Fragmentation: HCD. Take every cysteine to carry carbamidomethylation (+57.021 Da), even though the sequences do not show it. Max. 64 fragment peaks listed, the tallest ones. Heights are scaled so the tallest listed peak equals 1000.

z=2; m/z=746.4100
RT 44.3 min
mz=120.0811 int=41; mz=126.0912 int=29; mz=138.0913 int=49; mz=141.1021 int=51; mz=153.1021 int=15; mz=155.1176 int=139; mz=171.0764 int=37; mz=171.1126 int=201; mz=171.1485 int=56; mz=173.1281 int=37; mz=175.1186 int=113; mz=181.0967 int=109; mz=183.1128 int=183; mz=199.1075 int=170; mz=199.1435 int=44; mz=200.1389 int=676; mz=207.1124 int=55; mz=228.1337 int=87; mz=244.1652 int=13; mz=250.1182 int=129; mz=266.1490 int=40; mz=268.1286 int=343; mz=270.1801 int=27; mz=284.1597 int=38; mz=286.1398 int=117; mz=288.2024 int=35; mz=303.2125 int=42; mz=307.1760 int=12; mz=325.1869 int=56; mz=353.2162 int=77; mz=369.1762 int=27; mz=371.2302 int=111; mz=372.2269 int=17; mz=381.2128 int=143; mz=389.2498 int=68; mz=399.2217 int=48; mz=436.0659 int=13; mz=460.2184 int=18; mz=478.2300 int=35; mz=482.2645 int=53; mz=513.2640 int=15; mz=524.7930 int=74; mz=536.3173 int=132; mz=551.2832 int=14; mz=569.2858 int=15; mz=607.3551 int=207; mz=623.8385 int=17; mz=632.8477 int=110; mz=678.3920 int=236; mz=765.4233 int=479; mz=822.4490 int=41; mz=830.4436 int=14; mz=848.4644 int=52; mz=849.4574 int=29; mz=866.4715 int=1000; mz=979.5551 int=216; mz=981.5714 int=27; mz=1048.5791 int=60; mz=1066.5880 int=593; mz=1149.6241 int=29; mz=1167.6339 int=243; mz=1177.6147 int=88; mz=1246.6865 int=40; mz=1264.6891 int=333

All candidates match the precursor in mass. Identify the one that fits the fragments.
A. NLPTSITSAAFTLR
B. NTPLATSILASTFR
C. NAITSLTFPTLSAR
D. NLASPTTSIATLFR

A
Totals of matched b and y ions: 16 for A, 2 for B, 3 for C and 6 for D.

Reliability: very strong, 99%
Fragment matches:
y8	866.4715
a2	200.1389
y10	1066.5880
y7	765.4233
int. PTS-H2O	268.1286
y12	1264.6891
y11	1167.6339
y6	678.3920
y9	979.5551
y5	607.3551
int. PT-CO	171.1126
int. PT	199.1075
y4	536.3173
int. PTS	286.1398
y1	175.1186
y12^2	632.8477
int. PT-H2O	181.0967
b2	228.1337
y10-H2O^2	524.7930
y3	389.2498
y10-H2O	1048.5791
b3	325.1869
y8-H2O	848.4644
int. LPTS	399.2217
imm(F)	120.0811
y12-H2O	1246.6865
y2	288.2024
y11-H2O	1149.6241
y3-NH3	372.2269
y12-H2O^2	623.8385
b5	513.2640
b3-H2O	307.1760